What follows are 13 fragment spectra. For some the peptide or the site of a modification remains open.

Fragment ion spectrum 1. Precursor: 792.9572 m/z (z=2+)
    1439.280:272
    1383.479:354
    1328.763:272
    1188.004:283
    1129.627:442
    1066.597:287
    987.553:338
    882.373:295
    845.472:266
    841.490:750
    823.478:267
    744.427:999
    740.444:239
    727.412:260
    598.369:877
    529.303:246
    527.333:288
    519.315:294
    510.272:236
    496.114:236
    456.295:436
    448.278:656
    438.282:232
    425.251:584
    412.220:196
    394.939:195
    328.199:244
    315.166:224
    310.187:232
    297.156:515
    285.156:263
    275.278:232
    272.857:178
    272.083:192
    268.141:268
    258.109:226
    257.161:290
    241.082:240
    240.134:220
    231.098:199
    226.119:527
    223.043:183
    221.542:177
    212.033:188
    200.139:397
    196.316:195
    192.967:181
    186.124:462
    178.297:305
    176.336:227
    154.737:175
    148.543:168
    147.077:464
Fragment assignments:
  448.278 y(4)
  519.315 y(5) +A
  744.427 y(7) +PQ
  845.472 y(8) +T
  987.553 y(10) +AA
  1129.627 y(12) +AA
  1328.763 y(14) +KA
  257.161 b(3) +AGK
  456.295 b(5) +KA
  527.333 b(6) +A
  598.369 b(7) +A
  740.444 b(9) +AA
  841.490 b(10) +T
  1066.597 b(12) +PQ
  727.412 b(16)^2
  240.134 b(3)-NH3
  438.282 b(5)-H2O
  823.478 b(10)-H2O
  186.124 int. GK
  200.139 int. KA
  226.119 int. PQ
  285.156 int. AAAA
  297.156 int. PQA
  315.166 int. AAAT
  328.199 int. QAK
  425.251 int. PQAK
Putative peptide: AGKKAAAAATPQAKSTL 98%

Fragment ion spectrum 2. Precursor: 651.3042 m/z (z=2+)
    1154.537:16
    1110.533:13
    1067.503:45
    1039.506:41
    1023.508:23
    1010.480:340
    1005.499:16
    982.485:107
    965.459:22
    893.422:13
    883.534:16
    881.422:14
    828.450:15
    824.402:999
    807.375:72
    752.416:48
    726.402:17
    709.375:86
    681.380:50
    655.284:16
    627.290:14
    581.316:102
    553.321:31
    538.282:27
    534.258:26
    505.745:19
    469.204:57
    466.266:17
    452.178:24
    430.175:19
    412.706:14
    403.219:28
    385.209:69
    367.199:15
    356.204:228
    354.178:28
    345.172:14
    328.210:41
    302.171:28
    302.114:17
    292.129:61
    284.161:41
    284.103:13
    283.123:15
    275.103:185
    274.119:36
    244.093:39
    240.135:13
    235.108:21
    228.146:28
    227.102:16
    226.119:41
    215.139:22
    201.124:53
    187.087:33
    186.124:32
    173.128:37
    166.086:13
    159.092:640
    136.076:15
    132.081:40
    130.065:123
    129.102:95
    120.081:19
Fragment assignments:
  292.129 y(2) +WS
  228.146 b(2) +RA
  356.204 b(3) +Q
  581.316 b(5) +PQ
  709.375 b(6) +Q
  824.402 b(7) +D
  412.706 b(7)^2
  1010.480 b(8) +W
  505.745 b(8)^2
  274.119 y(2)-H2O
  807.375 b(7)-NH3
  328.210 a(3)
  553.321 a(5)
  681.380 a(6)
  982.485 a(8)
  226.119 int. QP
  244.093 int. QD
  302.114 int. DW
  354.178 int. QPQ
  430.175 int. QDW
  469.204 int. PQQD
  655.284 int. PQQDW
  159.092 Imm-W
Putative peptide: RAQPQQDWWS 99%

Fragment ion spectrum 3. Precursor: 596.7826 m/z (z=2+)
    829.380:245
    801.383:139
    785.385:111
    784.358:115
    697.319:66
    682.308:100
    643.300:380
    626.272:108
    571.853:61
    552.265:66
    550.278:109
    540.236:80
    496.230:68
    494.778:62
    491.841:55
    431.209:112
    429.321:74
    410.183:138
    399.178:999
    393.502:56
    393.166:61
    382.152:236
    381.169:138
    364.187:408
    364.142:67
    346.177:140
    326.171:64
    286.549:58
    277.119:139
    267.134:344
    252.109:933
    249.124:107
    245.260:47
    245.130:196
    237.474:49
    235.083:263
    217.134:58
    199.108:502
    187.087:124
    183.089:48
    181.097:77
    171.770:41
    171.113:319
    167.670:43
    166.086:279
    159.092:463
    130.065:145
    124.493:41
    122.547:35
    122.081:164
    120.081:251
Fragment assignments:
  166.086 y(1) +F
  267.134 y(2) +T
  364.187 y(3) +P
  252.109 b(2) +NH
  399.178 b(3) +F
  496.230 b(4) +P
  643.300 b(5) +F
  829.380 b(6) +W
  249.124 y(2)-H2O
  346.177 y(3)-H2O
  235.083 b(2)-NH3
  381.169 b(3)-H2O
  382.152 b(3)-NH3
  626.272 b(5)-NH3
  801.383 a(6)
  171.113 int. PT-CO
  181.097 int. PT-H2O
  199.108 int. PT
  217.134 int. FP-CO
  245.130 int. FP
  431.209 int. PFW
  120.081 Imm-F
  159.092 Imm-W
Putative peptide: NHFPFWPTF 99%

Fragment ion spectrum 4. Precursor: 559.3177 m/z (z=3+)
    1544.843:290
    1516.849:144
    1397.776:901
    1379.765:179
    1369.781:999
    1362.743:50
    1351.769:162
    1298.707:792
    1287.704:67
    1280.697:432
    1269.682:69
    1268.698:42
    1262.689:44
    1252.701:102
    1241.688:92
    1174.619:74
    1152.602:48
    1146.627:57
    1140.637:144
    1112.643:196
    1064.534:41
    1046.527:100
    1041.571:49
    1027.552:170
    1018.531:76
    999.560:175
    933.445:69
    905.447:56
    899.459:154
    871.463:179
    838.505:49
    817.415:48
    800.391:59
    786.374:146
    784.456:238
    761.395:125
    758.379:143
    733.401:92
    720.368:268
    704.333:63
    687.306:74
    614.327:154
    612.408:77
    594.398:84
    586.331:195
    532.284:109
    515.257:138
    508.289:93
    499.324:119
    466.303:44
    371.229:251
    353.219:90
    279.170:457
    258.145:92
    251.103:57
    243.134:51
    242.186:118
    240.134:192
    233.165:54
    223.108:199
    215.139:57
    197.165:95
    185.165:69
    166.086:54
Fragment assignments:
  279.170 y(2) +FL
  1064.534 y(10)
  258.145 b(2) +KE
  371.229 b(3) +I
  499.324 b(4) +K
  612.408 b(5) +L
  784.456 b(7) +GD
  1298.707 b(12)
  1397.776 b(13) +V
  1544.843 b(14) +F
  1046.527 y(10)-H2O
  1287.704 y(12)-H2O
  240.134 b(2)-H2O
  353.219 b(3)-H2O
  594.398 b(5)-H2O
  1280.697 b(12)-H2O
  1379.765 b(13)-H2O
  1369.781 a(13)
  1516.849 a(14)
  215.139 int. EI-CO
  242.186 int. IK
  243.134 int. EI
Putative peptide: KEIKLGDVRDGSVFL 98%

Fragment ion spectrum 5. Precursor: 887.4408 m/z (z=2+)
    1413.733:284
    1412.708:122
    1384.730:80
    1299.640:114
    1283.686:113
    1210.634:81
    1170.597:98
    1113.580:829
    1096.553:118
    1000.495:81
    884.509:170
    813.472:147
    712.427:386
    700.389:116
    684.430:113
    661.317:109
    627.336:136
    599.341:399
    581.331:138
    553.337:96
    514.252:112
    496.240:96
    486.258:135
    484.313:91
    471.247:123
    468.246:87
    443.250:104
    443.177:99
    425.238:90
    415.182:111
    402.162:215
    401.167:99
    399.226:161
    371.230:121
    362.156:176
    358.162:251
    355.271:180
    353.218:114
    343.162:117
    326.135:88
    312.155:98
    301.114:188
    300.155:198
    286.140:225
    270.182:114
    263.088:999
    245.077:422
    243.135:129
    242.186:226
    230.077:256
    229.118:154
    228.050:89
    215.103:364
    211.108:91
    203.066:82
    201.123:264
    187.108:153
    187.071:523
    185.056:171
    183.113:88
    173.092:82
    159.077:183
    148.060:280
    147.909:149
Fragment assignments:
  148.060 y(1) +E
  263.088 y(2) +D
  362.156 y(3) +V
  242.186 b(2) +IK
  355.271 b(3) +I
  484.313 b(4) +E
  599.341 b(5) +D
  712.427 b(6) +I
  813.472 b(7) +T
  884.509 b(8) +A
  1113.580 b(10) +ND
  1283.686 b(12) +LG
  245.077 y(2)-H2O
  581.331 b(5)-H2O
  1096.553 b(10)-NH3
  684.430 a(6)
  159.077 int. GE-CO
  173.092 int. TA
  187.071 int. GE
  187.108 int. VD-CO
  201.123 int. DI-CO
  215.103 int. VD
  229.118 int. DI
  230.077 int. ND
  243.135 int. IE
  286.140 int. DLG
  300.155 int. LGE
  301.114 int. AND
  343.162 int. NDL
  353.218 int. KIE-H2O
  358.162 int. IED
  371.230 int. KIE
  399.226 int. LGEV
  401.167 int. GEVD
  402.162 int. TAND
  415.182 int. DLGE
  471.247 int. IEDI
  486.258 int. KIED
Putative peptide: IKIEDITANDLGEVDE 99%

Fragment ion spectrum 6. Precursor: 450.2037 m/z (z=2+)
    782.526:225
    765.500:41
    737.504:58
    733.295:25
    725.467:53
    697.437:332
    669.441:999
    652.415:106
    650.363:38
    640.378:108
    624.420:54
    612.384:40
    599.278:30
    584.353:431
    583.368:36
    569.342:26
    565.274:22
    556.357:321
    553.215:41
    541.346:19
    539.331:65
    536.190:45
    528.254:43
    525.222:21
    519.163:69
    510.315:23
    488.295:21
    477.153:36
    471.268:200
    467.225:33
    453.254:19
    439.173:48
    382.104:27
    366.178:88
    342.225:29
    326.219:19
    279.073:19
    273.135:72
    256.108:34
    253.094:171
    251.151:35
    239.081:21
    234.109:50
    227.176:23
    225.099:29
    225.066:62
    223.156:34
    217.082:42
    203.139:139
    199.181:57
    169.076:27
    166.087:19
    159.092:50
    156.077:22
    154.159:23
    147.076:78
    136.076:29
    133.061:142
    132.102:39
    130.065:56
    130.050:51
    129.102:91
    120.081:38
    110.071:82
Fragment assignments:
  133.061 y(1) +N
  234.109 y(2) +T
  599.278 y(5) +DHI
  553.215 b(4)
  217.082 y(2)-NH3
  467.225 y(4)-NH3
  536.190 b(4)-NH3
  273.135 a(2)
  525.222 a(4)
  110.071 Imm-H
  159.092 Imm-W
Putative peptide: NWDHITN 70%

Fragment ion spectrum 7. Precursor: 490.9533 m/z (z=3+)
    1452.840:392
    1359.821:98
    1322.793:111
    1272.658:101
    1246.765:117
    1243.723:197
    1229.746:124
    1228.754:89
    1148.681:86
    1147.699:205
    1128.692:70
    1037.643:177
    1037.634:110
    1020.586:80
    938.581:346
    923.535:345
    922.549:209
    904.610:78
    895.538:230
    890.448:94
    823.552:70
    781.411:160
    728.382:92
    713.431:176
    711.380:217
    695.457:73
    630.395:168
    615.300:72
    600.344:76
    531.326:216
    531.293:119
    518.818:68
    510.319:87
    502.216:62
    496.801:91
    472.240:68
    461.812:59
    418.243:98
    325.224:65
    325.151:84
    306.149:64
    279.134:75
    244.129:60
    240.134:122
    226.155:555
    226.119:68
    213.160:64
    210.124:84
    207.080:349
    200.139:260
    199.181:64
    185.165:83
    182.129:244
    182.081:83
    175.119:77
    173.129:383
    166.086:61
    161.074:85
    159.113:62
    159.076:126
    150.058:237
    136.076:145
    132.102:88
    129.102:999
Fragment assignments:
  150.058 y(1) +M
  207.080 y(2) +G
  306.149 y(3) +V
  531.293 y(5) +PK
  1128.692 y(10)
  1243.723 y(11) +D
  210.124 b(2)-H2O
  325.151 b(3)-H2O
  711.380 b(6)-NH3
  922.549 b(8)-H2O
  923.535 b(8)-NH3
  1020.586 b(9)-NH3
  1147.699 b(10)-H2O
  1148.681 b(10)-NH3
  1246.765 b(11)-H2O
  200.139 a(2)
  325.224 int. PKV
Putative peptide: QVDKTRVLPKVGM 99%

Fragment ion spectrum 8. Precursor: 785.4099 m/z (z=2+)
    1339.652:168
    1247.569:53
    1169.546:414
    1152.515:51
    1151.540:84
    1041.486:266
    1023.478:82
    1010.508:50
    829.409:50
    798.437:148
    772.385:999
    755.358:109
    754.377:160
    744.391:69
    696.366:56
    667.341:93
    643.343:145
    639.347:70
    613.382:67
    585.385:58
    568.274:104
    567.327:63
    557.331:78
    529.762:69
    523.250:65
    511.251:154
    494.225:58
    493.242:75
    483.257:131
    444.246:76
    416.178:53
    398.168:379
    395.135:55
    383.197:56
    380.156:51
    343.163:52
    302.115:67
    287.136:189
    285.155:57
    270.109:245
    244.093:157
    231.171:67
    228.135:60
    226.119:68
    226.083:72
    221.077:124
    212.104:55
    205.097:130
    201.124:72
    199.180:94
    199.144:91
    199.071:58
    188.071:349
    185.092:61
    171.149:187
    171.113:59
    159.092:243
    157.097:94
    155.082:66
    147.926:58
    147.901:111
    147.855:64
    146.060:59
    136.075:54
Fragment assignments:
  231.171 y(2) +VL
  798.437 y(8)
  444.246 b(4)
  643.343 b(6) +QA
  772.385 b(7) +E
  1041.486 b(10) +PGD
  1169.546 b(11) +Q
  1339.652 b(13) +LG
  754.377 b(7)-H2O
  755.358 b(7)-NH3
  1023.478 b(10)-H2O
  1151.540 b(11)-H2O
  1152.515 b(11)-NH3
  744.391 a(7)
  270.109 int. PGD
  343.163 int. VDQ
  398.168 int. PGDQ
  511.251 int. PGDQL
  568.274 int. PGDQLG
Putative peptide: KTVDQAEPGDQLGVL 90%

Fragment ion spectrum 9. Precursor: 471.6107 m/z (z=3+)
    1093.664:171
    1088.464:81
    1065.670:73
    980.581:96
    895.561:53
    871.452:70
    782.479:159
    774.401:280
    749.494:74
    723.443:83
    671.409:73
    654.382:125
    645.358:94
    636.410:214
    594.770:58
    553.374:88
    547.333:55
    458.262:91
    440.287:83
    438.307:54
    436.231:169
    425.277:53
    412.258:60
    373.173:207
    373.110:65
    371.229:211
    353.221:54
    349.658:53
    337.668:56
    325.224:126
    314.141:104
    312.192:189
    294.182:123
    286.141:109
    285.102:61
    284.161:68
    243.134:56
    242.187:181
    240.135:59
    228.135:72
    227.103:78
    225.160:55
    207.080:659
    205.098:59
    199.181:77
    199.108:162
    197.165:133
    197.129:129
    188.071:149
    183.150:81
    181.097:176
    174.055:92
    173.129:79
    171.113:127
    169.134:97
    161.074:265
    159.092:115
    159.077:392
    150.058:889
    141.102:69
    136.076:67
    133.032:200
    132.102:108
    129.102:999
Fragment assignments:
  150.058 y(1) +M
  207.080 y(2) +G
  242.187 b(2) +IK
  371.229 b(3) +E
  458.262 b(4) +S
  654.382 b(6) +PV
  782.479 b(7) +K
  980.581 b(9) +PT
  1093.664 b(10) +L
  547.333 b(10)^2
  225.160 b(2)-NH3
  353.221 b(3)-H2O
  1065.670 a(10)
  284.161 int. SPV
  294.182 int. PTL-H2O
  312.192 int. PTL
  325.224 int. PVK
  412.258 int. SPVK
  425.277 int. PTLI
  440.287 int. KPTL
  636.410 int. PVKPTL
Putative peptide: IKESPVKPTLIGM 98%

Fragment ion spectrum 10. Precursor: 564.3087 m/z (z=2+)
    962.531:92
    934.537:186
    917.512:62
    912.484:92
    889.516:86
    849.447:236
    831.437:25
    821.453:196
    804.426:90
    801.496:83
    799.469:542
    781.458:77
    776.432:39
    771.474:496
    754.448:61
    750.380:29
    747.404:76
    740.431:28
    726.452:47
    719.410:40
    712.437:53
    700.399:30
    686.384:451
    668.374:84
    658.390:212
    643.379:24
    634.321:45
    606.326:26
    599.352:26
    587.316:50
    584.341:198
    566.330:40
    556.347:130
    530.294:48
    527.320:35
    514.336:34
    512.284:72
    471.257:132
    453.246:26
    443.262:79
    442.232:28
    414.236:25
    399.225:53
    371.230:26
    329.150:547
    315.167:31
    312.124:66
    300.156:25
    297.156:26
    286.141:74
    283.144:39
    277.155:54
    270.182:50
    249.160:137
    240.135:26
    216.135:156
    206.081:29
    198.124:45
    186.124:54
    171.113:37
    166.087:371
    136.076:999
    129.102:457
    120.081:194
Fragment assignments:
  166.087 y(1) +F
  329.150 y(2) +Y
  442.232 y(3) +I
  912.484 y(8)
  216.135 b(2) +SK
  530.294 b(5) +GKE
  587.316 b(6) +G
  686.384 b(7) +V
  799.469 b(8) +I
  962.531 b(9) +Y
  198.124 b(2)-H2O
  512.284 b(5)-H2O
  668.374 b(7)-H2O
  781.458 b(8)-H2O
  658.390 a(7)
  771.474 a(8)
  934.537 a(9)
  186.124 int. KG
  249.160 int. IY-CO
  270.182 int. GVI
  277.155 int. IY
  286.141 int. EGV
  297.156 int. GKE-H2O
  315.167 int. GKE
  399.225 int. EGVI
  414.236 int. KEGV
  443.262 int. KGKE
  120.081 Imm-F
  136.076 Imm-Y
Putative peptide: SKGKEGVIYF 99%

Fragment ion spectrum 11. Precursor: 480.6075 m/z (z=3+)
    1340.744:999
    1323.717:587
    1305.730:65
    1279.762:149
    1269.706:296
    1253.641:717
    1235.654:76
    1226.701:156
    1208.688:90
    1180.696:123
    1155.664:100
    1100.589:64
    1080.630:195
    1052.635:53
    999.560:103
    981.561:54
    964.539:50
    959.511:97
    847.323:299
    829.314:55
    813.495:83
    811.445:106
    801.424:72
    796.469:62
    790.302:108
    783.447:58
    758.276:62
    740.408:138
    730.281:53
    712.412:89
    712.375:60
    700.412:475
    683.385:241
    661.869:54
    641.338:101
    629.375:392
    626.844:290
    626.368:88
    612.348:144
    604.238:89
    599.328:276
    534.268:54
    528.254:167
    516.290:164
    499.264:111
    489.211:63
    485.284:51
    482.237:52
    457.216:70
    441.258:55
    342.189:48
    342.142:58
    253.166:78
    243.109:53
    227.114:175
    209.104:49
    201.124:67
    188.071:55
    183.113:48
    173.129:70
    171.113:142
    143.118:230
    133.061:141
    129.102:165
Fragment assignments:
  133.061 y(1) +N
  516.290 y(4) +RVQ
  629.375 y(5) +I
  700.412 y(6) +A
  813.495 y(7) +I
  999.560 y(9) +GE
  1155.664 y(10) +R
  1269.706 y(11) +N
  1340.744 y(12) +A
  171.113 b(2) +VA
  441.258 b(4) +NR
  740.408 b(7) +GEI
  811.445 b(8) +A
  1080.630 b(10) +IR
  243.109 y(2)-H2O
  499.264 y(4)-NH3
  612.348 y(5)-NH3
  683.385 y(6)-NH3
  796.469 y(7)-NH3
  626.844 y(11)-NH3^2
  1323.717 y(12)-NH3
  661.869 y(12)-H2O^2
  143.118 a(2)
  712.412 a(7)
  783.447 a(8)
  1052.635 a(10)
  342.189 int. ANR
  457.216 int. NRGE
Putative peptide: VANRGEIAIRVQN 99%

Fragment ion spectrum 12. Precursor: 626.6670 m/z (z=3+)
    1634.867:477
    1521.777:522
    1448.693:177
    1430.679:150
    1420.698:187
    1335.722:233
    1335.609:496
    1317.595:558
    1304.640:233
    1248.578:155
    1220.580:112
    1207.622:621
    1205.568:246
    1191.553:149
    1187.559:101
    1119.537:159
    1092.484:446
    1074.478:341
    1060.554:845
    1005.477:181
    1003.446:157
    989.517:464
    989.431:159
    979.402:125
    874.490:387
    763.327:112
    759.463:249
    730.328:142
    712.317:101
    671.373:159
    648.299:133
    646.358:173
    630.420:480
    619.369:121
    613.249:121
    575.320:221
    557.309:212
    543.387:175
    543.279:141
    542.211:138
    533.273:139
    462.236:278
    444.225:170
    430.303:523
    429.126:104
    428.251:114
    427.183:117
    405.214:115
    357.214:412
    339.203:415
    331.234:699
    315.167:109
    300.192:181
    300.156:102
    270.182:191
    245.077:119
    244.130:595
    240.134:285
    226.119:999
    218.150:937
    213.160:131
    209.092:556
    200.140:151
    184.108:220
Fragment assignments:
  218.150 y(2) +AK
  331.234 y(3) +I
  430.303 y(4) +V
  543.387 y(5) +I
  630.420 y(6) +S
  759.463 y(7) +E
  874.490 y(8) +D
  989.517 y(9) +D
  1060.554 y(10) +A
  1207.622 y(11) +F
  1335.722 y(12) +K
  1521.777 y(14) +GE
  1634.867 y(15) +L
  244.130 b(2) +DK
  357.214 b(3) +L
  543.279 b(5) +GE
  671.373 b(6) +K
  1119.537 b(10)
  1248.578 b(11) +E
  1335.609 b(12) +S
  1448.693 b(13) +I
  200.140 y(2)-H2O
  226.119 b(2)-H2O
  339.203 b(3)-H2O
  1317.595 b(12)-H2O
  1430.679 b(13)-H2O
  1220.580 a(11)
  1420.698 a(13)
  213.160 int. IV
  245.077 int. DE
  300.156 int. LGE
  300.192 int. SIV
  315.167 int. GEK
  405.214 int. EKF
  428.251 int. KLGE
  462.236 int. GEKF
Putative peptide: DKLGEKFADDESIVIAK 99%

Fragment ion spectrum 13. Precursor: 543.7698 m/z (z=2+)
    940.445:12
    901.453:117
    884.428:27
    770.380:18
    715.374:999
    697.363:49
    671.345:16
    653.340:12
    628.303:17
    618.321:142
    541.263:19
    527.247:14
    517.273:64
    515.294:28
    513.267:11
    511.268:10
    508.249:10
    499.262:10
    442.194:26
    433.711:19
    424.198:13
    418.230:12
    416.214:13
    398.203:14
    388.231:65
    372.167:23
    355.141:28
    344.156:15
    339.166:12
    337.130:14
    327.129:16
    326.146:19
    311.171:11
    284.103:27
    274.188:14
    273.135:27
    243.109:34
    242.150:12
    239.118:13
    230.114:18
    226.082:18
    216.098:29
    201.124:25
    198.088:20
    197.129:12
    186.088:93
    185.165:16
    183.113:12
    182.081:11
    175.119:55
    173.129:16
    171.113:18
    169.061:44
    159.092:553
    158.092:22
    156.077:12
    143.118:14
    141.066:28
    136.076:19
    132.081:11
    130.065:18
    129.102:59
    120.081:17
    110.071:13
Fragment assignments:
  175.119 y(1) +R
  274.188 y(2) +V
  388.231 y(3) +N
  517.273 y(4) +E
  618.321 y(5) +T
  715.374 y(6) +P
  901.453 y(7) +W
  508.249 y(8)^2 +N
  186.088 b(2) +AN
  372.167 b(3) +W
  499.262 y(4)-H2O
  697.363 y(6)-H2O
  884.428 y(7)-NH3
  169.061 b(2)-NH3
  355.141 b(3)-NH3
  158.092 a(2)
  442.194 int. PTEN
  541.263 int. PTENV
  159.092 Imm-W
Putative peptide: ANWPTENVR 99%

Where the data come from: The sample was prepared from Caenorhabditis elegans. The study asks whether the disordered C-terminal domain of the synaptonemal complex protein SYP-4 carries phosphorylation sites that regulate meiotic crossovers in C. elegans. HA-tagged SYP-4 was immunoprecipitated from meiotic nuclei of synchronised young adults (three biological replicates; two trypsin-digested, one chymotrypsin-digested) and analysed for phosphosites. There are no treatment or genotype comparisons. The sample was digested using chymotrypsin.